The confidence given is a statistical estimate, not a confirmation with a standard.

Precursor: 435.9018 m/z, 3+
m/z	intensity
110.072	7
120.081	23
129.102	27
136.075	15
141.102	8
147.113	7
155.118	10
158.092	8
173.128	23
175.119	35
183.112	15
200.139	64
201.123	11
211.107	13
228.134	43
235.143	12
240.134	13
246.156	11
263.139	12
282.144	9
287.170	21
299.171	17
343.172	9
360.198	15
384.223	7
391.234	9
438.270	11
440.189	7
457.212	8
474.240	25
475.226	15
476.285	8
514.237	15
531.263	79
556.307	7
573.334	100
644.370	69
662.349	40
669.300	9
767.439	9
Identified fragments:
175.119: y1 +R
246.156: y2 +A
360.198: y3 +N
474.240: y4 +N
531.263: y5 +G
391.234: b3 +KVY
662.349: b6 +VGD
158.092: y1-NH3
343.172: y3-NH3
457.212: y4-NH3
514.237: y5-NH3
136.075: imm Y
ID: KVYVGDLGNNAR
Match probability: 0.99
Modified residues: none; Theoretical neutral mass: 1304.6837 Da; Error: -0.1 ppm; Intensity explained: 32%; Bonds covered: 7 of 11; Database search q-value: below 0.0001; Protein: Serine/arginine-rich splicing factor x16 (x16, Q9V3V0); Protein positions: 9-20; Neutral mass: 1304.684 Da

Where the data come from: Species of origin: Drosophila melanogaster. Protease for the digest: trypsin. Note that the data were acquired on Q Exactive with HCD fragmentation.